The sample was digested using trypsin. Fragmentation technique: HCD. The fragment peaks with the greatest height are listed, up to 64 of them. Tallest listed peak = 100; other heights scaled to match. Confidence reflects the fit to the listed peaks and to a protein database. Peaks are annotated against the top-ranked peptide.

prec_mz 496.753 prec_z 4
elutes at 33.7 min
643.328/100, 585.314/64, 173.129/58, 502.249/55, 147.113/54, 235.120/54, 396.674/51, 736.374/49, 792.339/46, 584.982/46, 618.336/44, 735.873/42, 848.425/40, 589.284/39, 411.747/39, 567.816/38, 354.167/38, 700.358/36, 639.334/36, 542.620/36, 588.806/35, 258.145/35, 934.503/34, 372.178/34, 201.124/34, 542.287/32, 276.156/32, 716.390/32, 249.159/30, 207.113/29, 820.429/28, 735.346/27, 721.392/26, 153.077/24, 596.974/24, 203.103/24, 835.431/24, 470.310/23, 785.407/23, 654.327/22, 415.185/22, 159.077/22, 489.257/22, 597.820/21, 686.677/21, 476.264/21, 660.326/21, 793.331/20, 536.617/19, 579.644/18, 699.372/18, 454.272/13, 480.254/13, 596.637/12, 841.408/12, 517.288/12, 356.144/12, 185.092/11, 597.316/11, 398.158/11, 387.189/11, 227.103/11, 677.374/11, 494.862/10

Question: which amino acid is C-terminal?
It is lysine (K).

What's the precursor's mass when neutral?
Taking the proton mass 1.00728 off the m/z and then multiplying by 4 gives 1982.983 Da.

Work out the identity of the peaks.
147.113: y1 | 276.156: y2 | 203.103: y3 2+ | 502.249: y4 | 589.284: y5 | 660.326: y6 | 643.328: y11 2+ | 700.358: y12 2+ | 735.873: y13 2+ | 785.407: y14 2+ | 415.185: b3 | 597.316: b10 2+ | 258.145: y2-H2O | 588.806: b10-NH3 2+ | 654.327: b11-NH3 2+ | 153.077: a1 | 387.189: a3 | 356.144: int. PEE | 736.374: y13 2+ iso1

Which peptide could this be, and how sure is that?
1) [+43.0058]-HPHVANPRLQMASPEEK 99%

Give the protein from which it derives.
PCI domain-containing protein 2 (PCID2, Q5JVF3), residues 33 to 49.